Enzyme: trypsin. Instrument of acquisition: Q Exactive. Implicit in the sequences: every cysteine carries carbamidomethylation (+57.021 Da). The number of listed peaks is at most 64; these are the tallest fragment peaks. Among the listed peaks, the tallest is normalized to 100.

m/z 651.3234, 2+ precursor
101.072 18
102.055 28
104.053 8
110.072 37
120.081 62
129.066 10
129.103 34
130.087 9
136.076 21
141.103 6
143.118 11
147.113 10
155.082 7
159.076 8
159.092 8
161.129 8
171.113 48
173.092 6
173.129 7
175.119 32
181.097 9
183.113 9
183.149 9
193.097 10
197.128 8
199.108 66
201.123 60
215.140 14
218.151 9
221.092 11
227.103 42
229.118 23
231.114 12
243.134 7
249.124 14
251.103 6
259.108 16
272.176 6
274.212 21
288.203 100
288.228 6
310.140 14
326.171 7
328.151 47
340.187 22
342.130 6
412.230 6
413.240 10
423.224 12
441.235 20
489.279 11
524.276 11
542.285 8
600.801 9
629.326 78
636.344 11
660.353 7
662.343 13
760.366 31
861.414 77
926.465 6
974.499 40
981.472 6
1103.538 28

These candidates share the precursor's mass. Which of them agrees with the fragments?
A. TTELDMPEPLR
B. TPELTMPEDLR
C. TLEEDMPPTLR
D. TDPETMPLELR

Choice B (TPELTMPEDLR).

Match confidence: very strong
Peaks accounted for:
- y2, 288.203
- y5, 629.326
- y7, 861.414
- b2, 199.108
- int(DL-CO), 201.123
- a2, 171.113
- b3, 328.151
- int(PE), 227.103
- y8, 974.499
- y1, 175.119
- y6, 760.366
- y9, 1103.538
- immonium E, 102.055
- int(DL), 229.118
- int(PEL), 340.187
- b4, 441.235
- b3-H2O, 310.140
- int(LT), 215.140
- b4-H2O, 423.224
- b5-H2O, 524.276
- a4, 413.240
- y10 2+, 600.801
- b2-H2O, 181.097
- int(LT-H2O), 197.128
- immonium M, 104.053
- b5, 542.285
- int(EL), 243.134
- int(PED), 342.130